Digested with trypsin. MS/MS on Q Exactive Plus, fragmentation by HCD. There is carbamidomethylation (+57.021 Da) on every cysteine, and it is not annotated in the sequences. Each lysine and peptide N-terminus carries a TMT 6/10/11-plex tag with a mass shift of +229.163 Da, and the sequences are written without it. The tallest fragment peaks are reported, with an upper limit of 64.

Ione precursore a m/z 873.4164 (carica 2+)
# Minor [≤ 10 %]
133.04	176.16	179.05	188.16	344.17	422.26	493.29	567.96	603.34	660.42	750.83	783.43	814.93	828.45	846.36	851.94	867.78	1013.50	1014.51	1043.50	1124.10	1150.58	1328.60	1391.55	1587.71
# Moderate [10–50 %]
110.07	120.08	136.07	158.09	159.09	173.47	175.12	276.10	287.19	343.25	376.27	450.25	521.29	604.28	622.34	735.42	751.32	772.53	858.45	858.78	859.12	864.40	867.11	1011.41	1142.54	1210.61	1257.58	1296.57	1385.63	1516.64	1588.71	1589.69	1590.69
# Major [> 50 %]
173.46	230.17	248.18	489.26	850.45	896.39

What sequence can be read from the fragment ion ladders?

In neutral form, the 2+ precursor at m/z 873.4164 has a mass of 1744.818 Da.

y ions: C-terminus first, starting mass water plus a proton (19.018):
y1 175.12: +156.10 = R
y ion 489.26: +314.14 = possibly Q + W
y ion 604.28: +115.02 = D
y ion 896.39: +292.11 = possibly E + Y
y ion 1011.41: +115.02 = D
y ion 1296.57: +285.16 = possibly E + R, or V + W
Interval from the last y ion to the full peptide (MH+): 449.26 = possibly G + Y, after taking off the terminal +229.16

The b series goes from the N-terminus, and its starting value is a proton (1.007):
b1 287.19: +286.18 = G with the terminal +229.16
b2 450.25: +163.06 = Y
b3 521.29: +71.04 = A
b4 622.34: +101.05 = T
b5 735.42: +113.08 = L/I
b6 850.45: +115.03 = D
b7 1013.50: +163.05 = Y
b8 1142.54: +129.04 = E
b9 1257.58: +115.04 = D
b ion 1385.63: +128.05 = possibly Q, or A + G
From the last b ion to the whole peptide (MH+ - H2O): 342.18 = possibly R + W

Across the two ladders, b 1385.63 to the complement of y 175.12: 186.08 = W

Putting the steps together: GYATLDYED[gap 128.05]WR. This is not a full sequence. Mass does not tell L from I, so L stands for either.

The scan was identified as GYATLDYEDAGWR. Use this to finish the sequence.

Gap 128.05 -> AG (128.059)
Whole peptide: calculated 1744.826 Da, measured 1744.818.

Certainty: 99%
Interpreted peaks: Y immonium at 136.07, y1-NH3 at 158.09, W immonium at 159.09, y1 at 175.12, cleaved tag at 230.17, b1 at 287.19, y2-NH3 at 344.17, a2 at 422.26, b2 at 450.25, y4 at 489.26, a3 at 493.29, b3 at 521.29, y5 at 604.28, b4 at 622.34, b5 at 735.42, b6 at 850.45, prec-H2O 2+ at 864.40, y7 at 896.39, y8 at 1011.41, b7 at 1013.50, b7 isotope at 1014.51, b8 at 1142.54, b9 at 1257.58, y11 at 1296.57, b10 at 1328.60, b11 at 1385.63